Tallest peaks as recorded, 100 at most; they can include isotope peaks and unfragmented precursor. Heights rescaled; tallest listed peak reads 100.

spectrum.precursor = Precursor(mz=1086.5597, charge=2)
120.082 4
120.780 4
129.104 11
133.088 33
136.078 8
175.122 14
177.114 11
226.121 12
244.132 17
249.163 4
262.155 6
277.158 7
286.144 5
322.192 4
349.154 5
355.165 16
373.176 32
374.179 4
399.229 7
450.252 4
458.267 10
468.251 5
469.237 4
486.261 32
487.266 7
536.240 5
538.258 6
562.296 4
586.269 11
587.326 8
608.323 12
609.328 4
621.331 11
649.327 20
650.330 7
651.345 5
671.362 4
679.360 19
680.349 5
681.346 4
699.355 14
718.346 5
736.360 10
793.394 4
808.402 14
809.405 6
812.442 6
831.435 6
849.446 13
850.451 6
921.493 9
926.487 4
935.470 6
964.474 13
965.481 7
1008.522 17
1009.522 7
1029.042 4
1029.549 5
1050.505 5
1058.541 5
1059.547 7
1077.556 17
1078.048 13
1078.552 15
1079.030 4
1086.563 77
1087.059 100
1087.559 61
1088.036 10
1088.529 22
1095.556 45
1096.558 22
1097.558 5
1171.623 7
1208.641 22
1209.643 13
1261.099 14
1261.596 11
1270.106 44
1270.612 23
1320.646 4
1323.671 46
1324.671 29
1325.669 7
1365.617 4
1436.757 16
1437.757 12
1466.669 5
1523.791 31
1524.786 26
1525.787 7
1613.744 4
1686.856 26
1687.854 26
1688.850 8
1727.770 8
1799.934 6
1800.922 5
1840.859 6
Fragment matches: 175.122 = y1, 322.192 = y2, 450.252 = y3, 608.323 = y5, 679.360 = y6, 808.402 = y7, 921.493 = y8, 1008.522 = y9, 1095.556 = y10, 1208.641 = y11, 1323.671 = y12, 1436.757 = y13, 1523.791 = y14, 1686.856 = y15, 1799.934 = y16, 1029.042 = y18++, 244.132 = b2, 373.176 = b3, 486.261 = b4, 649.327 = b5, 736.360 = b6, 849.446 = b7, 964.474 = b8, 1077.556 = b9, 226.121 = b2-H2O, 355.165 = b3-H2O, 468.251 = b4-H2O, 469.237 = b4-NH3, 718.346 = b6-H2O, 831.435 = b7-H2O, 1059.547 = b9-H2O, 458.267 = a4, 621.331 = a5, 1086.563 = parent++, 249.163 = internal IY-CO, 277.158 = internal IY, 120.082 = imm. F, 136.078 = imm. Y, 374.179 = b3 isotope, 487.266 = b4 isotope, 609.328 = y5 isotope, 650.330 = b5 isotope, 809.405 = y7 isotope, 850.451 = b7 isotope, 965.481 = b8 isotope, 1009.522 = y9 isotope, 1029.549 = y18++ isotope, 1078.552 = b9 isotope, 1087.059 = parent++ isotope, 1087.559 = parent++ 2nd isotope, 1096.558 = y10 isotope, 1097.558 = y10 2nd isotope, 1209.643 = y11 isotope, 1324.671 = y12 isotope, 1325.669 = y12 2nd isotope, 1437.757 = y13 isotope, 1524.786 = y14 isotope, 1525.787 = y14 2nd isotope, 1687.854 = y15 isotope, 1688.850 = y15 2nd isotope
Candidates, best first:
1) DKEIYSIDISSLEAGTQFR [99%]
Modified residues: none | Chemical formula: C95H150N24O34 | Theoretical neutral mass: 2171.0746 Da | Error: +13.9 ppm | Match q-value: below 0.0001
Probable second peptide in the scan: ANYFYENVLNTANAPLDSR [z=2] - 262.155 = y2, 349.154 = b3, 587.326 = y5, 1058.541 = y10, 1171.623 = y11

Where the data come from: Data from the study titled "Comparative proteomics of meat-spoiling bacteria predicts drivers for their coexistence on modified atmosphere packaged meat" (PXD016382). Digestion was done with trypsin. The mass spectrometer used was Q Exactive HF-X, with HCD as the fragmentation method.